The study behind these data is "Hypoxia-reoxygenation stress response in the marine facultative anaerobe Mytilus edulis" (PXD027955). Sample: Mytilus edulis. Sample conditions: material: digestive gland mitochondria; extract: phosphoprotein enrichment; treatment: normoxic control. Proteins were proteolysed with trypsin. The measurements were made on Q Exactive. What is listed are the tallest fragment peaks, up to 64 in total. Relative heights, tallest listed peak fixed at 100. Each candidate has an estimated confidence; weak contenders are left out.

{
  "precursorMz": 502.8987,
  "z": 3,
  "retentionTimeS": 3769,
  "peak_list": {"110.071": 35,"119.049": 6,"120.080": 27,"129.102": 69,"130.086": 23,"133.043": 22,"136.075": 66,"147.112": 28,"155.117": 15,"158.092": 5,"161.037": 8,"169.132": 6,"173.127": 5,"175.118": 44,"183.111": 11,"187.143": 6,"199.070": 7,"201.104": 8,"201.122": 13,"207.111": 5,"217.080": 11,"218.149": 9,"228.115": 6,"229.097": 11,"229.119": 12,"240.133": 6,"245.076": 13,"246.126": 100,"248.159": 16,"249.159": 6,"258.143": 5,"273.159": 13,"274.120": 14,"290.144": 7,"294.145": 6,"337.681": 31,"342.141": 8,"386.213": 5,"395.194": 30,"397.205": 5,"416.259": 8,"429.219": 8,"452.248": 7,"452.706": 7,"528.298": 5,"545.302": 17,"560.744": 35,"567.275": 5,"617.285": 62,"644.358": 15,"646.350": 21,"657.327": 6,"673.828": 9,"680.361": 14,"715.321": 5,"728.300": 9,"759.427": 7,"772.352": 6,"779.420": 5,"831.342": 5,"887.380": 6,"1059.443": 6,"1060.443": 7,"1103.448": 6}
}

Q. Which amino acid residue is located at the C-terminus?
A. R = arginine.

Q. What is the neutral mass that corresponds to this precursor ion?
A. 1505.674 Da, calculated as (m/z − 1.00728) × 3.

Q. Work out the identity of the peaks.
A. y1 +R 175.118, y2 +D 290.144, y4^2 +VR 273.159, y5^2 +E 337.681, y6^2 +D 395.194, y7^2 +D 452.706, y9^2 +DT 560.744, y10^2 +L 617.285, y11^2 +L 673.828, b2 +C[Carbamidomethyl]L 274.120, y1-17 158.092, y3-17 429.219, y5-17 657.327, y6-17 772.352, y7-17 887.380, y9-17 1103.448, a1 133.043, a2 246.126, DT-18 internal 199.070, LD-28 internal 201.122, DT internal 217.080, LD internal 229.119, DE internal 245.076

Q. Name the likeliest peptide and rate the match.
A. C[Carbamidomethyl]LLDTDDEVRDR
Confidence: 0.99

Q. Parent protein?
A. Coatomer subunit gamma (MEDL_9905, A0A8S3QIL6), residues 516 to 527.